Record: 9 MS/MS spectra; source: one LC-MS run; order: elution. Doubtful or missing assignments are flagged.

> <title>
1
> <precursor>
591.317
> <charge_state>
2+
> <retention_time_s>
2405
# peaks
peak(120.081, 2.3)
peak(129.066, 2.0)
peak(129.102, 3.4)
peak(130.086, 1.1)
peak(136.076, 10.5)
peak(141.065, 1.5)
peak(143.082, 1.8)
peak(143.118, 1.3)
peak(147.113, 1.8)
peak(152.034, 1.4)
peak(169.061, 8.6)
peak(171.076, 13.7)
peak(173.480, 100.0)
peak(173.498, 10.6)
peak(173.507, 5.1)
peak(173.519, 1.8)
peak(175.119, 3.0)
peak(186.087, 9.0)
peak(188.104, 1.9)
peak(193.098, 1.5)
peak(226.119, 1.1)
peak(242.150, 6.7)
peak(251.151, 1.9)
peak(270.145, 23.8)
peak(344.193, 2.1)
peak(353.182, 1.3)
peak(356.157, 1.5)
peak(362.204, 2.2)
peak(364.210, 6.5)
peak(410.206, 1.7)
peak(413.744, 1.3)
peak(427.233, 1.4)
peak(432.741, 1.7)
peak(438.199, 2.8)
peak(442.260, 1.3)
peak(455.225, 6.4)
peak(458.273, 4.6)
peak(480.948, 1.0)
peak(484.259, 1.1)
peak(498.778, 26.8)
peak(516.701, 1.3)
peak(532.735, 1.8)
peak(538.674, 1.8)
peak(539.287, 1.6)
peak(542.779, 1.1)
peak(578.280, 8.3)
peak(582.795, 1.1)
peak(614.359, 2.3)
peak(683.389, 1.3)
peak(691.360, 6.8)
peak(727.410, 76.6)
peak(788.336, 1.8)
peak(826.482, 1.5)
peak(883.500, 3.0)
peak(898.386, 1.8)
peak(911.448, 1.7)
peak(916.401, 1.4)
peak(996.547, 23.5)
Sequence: GQP(+15.99)GVP(+15.99)GVP(+15.99)GLR
Probability correct: 75%
Alternative assignments: anything else 25%
Labelled peaks: int(P(+15.99)G-CO) 143.082, b2-NH3 169.061, int(P(+15.99)G) 171.076, y1 175.119, b2 186.087, int(P(+15.99)GV) 270.145, b4 356.157, y7++ 364.210, y8++ 413.744, a5 427.233, b5-NH3 438.199, b5 455.225, y4 458.273, y10++ 498.778, int(P(+15.99)GVP(+15.99)GV) 539.287, y6 614.359, y7 727.410, y8 826.482, y9 883.500, y10 996.547

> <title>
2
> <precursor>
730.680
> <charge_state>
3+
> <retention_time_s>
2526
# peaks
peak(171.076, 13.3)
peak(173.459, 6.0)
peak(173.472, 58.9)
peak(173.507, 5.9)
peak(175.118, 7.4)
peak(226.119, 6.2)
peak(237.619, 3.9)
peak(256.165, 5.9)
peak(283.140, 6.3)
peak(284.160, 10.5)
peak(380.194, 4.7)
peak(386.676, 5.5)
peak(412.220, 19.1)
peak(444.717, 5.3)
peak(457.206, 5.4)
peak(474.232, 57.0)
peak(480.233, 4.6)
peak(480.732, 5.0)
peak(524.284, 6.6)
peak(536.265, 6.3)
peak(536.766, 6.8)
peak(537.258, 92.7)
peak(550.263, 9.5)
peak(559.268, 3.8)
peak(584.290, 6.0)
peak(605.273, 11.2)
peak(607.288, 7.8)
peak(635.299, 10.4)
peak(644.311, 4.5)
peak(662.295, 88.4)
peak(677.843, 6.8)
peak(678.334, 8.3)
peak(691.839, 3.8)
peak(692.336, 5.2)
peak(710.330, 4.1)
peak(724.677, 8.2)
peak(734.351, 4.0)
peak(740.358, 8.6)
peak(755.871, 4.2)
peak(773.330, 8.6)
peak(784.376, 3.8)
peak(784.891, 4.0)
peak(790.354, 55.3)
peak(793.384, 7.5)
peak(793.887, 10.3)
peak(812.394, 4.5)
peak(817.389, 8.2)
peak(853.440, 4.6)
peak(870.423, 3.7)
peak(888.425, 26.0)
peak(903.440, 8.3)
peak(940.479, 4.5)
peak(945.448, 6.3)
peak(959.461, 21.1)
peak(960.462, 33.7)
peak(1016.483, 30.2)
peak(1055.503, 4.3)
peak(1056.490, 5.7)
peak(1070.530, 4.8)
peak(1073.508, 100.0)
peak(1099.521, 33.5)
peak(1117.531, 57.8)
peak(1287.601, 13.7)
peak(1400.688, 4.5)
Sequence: GPAGPP(+15.99)GPP(+15.99)GAAGTP(+15.99)GLQGMP(+15.99)GER
Probability correct: 65%
Alternative assignments: anything else 35%
Labelled peaks: int(P(+15.99)G) 171.076, y1 175.118, b3 226.119, y4++ 237.619, b4 283.140, int(P(+15.99)GL) 284.160, b5 380.194, y7-H2O++ 386.676, int(P(+15.99)GLQ) 412.220, y4-NH3 457.206, y4 474.232, y9++ 480.732, y10++ 537.258, b7 550.263, y5 605.273, y12-H2O++ 607.288, y6 662.295, precursor-H2O+++ 724.677, y7-NH3 773.330, y7 790.354, b10 817.389, b11 888.425, y8 903.440, y20-H2O++ 945.448, b12 959.461, y9 960.462, b13 1016.483, y10-H2O 1055.503, y10-NH3 1056.490, y10 1073.508, b14-H2O 1099.521, b14 1117.531, b16 1287.601, b17 1400.688

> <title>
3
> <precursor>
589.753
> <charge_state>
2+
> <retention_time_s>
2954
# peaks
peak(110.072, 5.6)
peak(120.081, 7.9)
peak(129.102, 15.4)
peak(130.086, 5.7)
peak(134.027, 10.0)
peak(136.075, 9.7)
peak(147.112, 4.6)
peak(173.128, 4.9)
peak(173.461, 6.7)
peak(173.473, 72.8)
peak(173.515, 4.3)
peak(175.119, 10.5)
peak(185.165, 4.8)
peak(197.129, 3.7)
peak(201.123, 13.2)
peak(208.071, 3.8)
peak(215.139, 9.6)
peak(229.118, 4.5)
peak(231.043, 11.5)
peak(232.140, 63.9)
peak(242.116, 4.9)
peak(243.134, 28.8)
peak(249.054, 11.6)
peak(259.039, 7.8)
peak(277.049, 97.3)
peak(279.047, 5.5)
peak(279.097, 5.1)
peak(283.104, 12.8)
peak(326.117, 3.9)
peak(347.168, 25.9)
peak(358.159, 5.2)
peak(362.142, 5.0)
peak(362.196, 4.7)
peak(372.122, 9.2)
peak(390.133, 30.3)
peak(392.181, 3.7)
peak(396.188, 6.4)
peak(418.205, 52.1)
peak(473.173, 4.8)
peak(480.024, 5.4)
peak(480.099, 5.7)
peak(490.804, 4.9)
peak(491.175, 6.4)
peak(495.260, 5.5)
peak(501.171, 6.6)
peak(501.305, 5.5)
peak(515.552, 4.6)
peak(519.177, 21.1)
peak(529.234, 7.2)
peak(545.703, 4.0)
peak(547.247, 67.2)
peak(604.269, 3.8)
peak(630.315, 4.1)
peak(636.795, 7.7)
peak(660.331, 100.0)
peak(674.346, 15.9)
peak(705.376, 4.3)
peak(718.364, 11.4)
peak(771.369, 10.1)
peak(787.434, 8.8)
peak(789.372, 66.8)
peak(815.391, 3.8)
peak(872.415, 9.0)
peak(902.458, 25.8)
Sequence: C(+58.01)DLELEAN(+0.98)GR
Probability correct: 99%
Alternative assignments: -
Formula: C46H75N13O21S
Theoretical neutral mass: 1177.4921 Da
Bond coverage: 8 of 9
Labelled peaks: a1 134.027, y1 175.119, int(DL-CO) 201.123, int(LE-CO) 215.139, int(DL) 229.118, y2 232.140, int(LE) 243.134, a2 249.054, b2-H2O 259.039, b2 277.049, y3 347.168, int(DLE) 358.159, a3 362.142, b3-H2O 372.122, b3 390.133, y4 418.205, b4-H2O 501.171, b4 519.177, y5-H2O 529.234, y5 547.247, y6 660.331, y7-H2O 771.369, y7 789.372, y8 902.458

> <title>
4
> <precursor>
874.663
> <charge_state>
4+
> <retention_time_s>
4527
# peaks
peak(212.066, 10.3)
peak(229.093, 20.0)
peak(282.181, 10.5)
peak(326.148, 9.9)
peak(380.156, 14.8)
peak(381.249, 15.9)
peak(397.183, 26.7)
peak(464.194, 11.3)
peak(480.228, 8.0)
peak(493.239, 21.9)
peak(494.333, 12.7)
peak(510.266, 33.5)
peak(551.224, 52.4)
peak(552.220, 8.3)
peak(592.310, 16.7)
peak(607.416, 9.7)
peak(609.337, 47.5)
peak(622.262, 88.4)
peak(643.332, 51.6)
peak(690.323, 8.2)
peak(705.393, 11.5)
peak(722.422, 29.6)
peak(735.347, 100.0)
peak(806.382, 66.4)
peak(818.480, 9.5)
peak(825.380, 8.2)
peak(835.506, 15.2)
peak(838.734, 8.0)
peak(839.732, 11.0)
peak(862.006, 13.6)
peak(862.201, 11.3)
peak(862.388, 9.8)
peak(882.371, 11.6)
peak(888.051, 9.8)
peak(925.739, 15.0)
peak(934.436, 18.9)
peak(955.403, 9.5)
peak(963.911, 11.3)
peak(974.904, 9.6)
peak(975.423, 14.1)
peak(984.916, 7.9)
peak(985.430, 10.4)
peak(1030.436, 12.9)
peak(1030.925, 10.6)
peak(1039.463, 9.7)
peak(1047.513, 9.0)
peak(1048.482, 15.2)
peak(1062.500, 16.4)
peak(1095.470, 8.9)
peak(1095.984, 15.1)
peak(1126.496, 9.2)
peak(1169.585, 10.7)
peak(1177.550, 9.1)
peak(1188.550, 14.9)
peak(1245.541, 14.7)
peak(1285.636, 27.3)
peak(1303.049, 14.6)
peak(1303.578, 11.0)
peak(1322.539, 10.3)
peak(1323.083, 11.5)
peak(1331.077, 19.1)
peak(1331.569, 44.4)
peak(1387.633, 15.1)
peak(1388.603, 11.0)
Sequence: NNPAIVIIGNNGQIQYDHQN(+0.98)DGANQALASC(+58.01)QR
Probability correct: 45%
Alternative assignments: NNPAIVIIGNN(+0.98)GQIQYDHQNDGANQALASC(+58.01)QR 40%; NNPAIVIIGNNGQIQYDHQ(+0.98)NDGANQALASC(+58.01)QR 5%; anything else 10%
These differ only in where the modification sits.
Labelled peaks (first sequence): b2-NH3 212.066, b2 229.093, int(PAI) 282.181, b3 326.148, b4-NH3 380.156, int(PAIV) 381.249, b4 397.183, y3 464.194, b5-NH3 493.239, int(PAIVI) 494.333, b5 510.266, y4 551.224, b6-NH3 592.310, int(PAIVII) 607.416, b6 609.337, y5 622.262, b7-NH3 705.393, b7 722.422, y6 735.347, y7 806.382, b8-NH3 818.480, b8 835.506, y8 934.436, y17++ 975.423, y18-H2O++ 1030.436, y18-NH3++ 1030.925, y9 1048.482, y19++ 1095.984, y22++ 1245.541, y24++ 1331.077, y24++ isotope 1331.569, y25++ 1387.633, y13-H2O 1388.603

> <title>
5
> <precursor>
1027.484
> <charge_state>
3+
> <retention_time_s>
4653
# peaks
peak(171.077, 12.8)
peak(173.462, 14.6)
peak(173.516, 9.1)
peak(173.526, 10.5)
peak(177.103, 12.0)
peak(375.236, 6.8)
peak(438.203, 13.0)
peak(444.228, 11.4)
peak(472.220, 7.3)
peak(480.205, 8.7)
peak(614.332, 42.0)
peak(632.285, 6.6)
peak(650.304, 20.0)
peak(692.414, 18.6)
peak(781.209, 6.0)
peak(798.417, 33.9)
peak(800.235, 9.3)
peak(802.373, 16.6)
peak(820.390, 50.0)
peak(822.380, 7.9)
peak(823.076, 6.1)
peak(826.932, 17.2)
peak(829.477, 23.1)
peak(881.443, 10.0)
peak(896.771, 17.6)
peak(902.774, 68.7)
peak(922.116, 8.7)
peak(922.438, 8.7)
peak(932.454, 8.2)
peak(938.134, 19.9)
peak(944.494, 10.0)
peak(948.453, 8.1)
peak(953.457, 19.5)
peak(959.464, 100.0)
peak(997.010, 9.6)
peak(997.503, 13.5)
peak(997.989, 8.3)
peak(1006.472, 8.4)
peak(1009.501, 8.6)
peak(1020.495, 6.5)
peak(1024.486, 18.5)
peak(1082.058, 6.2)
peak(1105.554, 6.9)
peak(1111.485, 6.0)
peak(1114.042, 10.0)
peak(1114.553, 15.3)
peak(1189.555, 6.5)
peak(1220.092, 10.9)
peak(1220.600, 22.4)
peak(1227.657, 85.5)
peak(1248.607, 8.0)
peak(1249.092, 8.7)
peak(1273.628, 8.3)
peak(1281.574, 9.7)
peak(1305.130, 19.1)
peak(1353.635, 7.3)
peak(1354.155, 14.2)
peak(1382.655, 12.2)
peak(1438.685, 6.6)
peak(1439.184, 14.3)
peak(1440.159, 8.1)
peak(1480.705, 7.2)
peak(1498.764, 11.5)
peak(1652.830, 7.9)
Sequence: GFP(+15.99)GPP(+15.99)GPDGLP(+15.99)GSM(+15.99)GPP(+15.99)GTPSVDHGFLVTR
Probability correct: 70%
Alternative assignments: anything else 30%
Labelled peaks: a2 177.103, y3 375.236, int(P(+15.99)GPP(+15.99)G) 438.203, a5 444.228, b5 472.220, y11++ 614.332, y6 692.414, y15++ 798.417, y16++ 826.932, y7 829.477, y8 944.494, y29+++ 959.464, b11-H2O 1006.472, y20-NH3++ 1020.495, b11 1024.486, y22-CH4SO++ 1082.058, y22-NH3++ 1105.554, y22++ 1114.042, y22++ isotope 1114.553, y24++ 1220.092, y24++ isotope 1220.600, y11 1227.657, y25++ 1248.607, b14 1281.574, y26++ 1305.130, b28++ 1353.635, y29++ 1438.685, y29++ isotope 1439.184, y14 1498.764, y16 1652.830

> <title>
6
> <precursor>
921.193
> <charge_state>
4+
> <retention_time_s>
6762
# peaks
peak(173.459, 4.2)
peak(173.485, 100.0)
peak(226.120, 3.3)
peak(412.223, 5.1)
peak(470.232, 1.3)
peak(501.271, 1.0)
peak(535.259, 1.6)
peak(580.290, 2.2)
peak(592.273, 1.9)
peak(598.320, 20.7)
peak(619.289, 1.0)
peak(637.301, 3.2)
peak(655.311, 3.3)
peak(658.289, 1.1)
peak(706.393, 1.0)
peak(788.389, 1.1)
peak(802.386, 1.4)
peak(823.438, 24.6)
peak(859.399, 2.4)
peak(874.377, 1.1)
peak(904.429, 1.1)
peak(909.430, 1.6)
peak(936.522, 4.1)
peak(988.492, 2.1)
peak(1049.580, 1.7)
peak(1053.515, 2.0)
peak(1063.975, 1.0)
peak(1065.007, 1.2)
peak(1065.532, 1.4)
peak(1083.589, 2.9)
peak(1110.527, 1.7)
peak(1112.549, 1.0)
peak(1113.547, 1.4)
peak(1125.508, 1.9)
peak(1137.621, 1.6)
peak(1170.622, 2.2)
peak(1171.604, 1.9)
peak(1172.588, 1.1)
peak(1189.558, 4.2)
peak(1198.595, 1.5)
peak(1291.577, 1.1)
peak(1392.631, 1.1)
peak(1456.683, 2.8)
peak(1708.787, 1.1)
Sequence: TGDAGPVGPP(+15.99)GPP(+15.99)GPP(+15.99)GPPGPPSGGFDFSFLPQPPQEK
Probability correct: 35%
Alternative assignments: anything else 65%
Labelled peaks: int(AGP) 226.120, y7++ 412.223, y4 501.271, int(PP(+15.99)GPP(+15.99)G) 535.259, y5 598.320, b8-H2O 637.301, b8 655.311, y7 823.438, b11-H2O 904.429, y8 936.522, y9 1083.589, y21++ 1113.547, y10 1170.622, b14 1189.558, y23++ 1198.595, b17 1456.683

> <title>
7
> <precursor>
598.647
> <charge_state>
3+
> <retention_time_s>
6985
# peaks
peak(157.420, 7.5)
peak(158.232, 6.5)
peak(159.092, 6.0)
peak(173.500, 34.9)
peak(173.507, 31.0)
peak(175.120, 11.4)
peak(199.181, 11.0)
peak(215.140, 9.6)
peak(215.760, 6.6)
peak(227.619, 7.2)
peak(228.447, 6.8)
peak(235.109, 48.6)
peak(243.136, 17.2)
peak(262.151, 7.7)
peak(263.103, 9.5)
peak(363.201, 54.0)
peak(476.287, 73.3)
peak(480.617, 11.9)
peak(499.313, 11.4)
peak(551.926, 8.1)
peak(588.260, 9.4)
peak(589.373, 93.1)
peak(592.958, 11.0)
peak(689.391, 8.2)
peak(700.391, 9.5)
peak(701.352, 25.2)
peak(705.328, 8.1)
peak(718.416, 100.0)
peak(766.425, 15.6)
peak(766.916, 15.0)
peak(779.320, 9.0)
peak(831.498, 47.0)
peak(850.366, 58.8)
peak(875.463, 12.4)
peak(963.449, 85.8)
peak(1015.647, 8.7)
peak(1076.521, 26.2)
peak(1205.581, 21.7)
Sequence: GFGSDK(+58.01)EAILELITSR
Probability correct: 50%
Alternative assignments: anything else 50%
Labelled peaks: y1 175.120, int(IT) 215.140, int(LE) 243.136, y2 262.151, y3 363.201, y4 476.287, y9-H2O++ 499.313, y5 589.373, y6 718.416, y13++ 766.916, b7 779.320, y7 831.498, b8 850.366, b9 963.449, b10 1076.521, b11 1205.581

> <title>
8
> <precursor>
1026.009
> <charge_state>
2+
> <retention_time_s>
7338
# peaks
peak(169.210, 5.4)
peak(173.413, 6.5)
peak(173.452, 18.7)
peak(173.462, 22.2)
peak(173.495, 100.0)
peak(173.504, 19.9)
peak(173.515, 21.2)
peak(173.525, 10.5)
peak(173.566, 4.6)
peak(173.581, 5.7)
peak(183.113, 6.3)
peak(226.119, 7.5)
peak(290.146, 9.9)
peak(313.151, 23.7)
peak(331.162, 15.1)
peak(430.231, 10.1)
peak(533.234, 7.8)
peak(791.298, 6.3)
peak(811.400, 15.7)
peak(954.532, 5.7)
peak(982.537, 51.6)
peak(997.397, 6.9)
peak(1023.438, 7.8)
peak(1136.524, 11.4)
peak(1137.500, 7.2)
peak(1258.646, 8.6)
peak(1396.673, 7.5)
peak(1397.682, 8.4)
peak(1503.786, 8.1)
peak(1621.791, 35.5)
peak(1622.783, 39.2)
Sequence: TTQVPQFILDDFIQN(+0.98)DR
Probability correct: 90%
Alternative assignments: TTQVPQFILDDFIQ(+0.98)NDR 10%
These differ only in where the modification sits.
Formula: C91H139N23O31
Theoretical neutral mass: 2050.0007 Da
Bond coverage: 8 of 16
Labelled peaks (first sequence): y2 290.146, b3-H2O 313.151, b3 331.162, b4 430.231, y4 533.234, y13++ 811.400, y8 1023.438, y9 1136.524, b11 1258.646, y11 1396.673, y11 isotope 1397.682, y13 1621.791, y13 isotope 1622.783

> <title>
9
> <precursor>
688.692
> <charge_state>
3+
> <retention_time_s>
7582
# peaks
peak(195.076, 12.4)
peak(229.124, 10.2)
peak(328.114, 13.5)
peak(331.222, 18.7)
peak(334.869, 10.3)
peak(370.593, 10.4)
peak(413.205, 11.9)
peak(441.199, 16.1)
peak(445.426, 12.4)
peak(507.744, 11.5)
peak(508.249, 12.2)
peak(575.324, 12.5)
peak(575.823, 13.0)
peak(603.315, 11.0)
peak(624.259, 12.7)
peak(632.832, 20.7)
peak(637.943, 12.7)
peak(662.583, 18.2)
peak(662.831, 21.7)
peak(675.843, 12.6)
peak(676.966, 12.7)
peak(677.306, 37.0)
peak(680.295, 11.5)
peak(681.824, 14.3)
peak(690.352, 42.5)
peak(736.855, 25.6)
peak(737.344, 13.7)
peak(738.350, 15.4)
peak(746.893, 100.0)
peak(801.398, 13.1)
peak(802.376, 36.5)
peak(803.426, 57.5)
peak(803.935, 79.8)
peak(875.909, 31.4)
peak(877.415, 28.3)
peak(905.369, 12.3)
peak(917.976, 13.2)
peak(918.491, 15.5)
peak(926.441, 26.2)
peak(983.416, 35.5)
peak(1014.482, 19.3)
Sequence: ETDLLLDDSLVSLFGN(+0.98)RR
Probability correct: 85%
Alternative assignments: anything else 15%
Formula: C89H146N24O32
Theoretical neutral mass: 2063.0535 Da
Bond coverage: 6 of 17
Labelled peaks: b3-H2O 328.114, y2 331.222, b4-H2O 441.199, y10++ 575.324, y10++ isotope 575.823, y11++ 632.832, y12++ 690.352, y13++ 746.893, y14++ 803.426, y14++ isotope 803.935

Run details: Species of origin: Sus scrofa. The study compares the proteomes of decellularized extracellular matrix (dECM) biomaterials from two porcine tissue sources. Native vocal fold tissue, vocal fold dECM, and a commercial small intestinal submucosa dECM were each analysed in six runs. The sample: material: vocal fold; treatment: decellularized. Digestion was done with trypsin. Spectra were acquired on Orbitrap Fusion.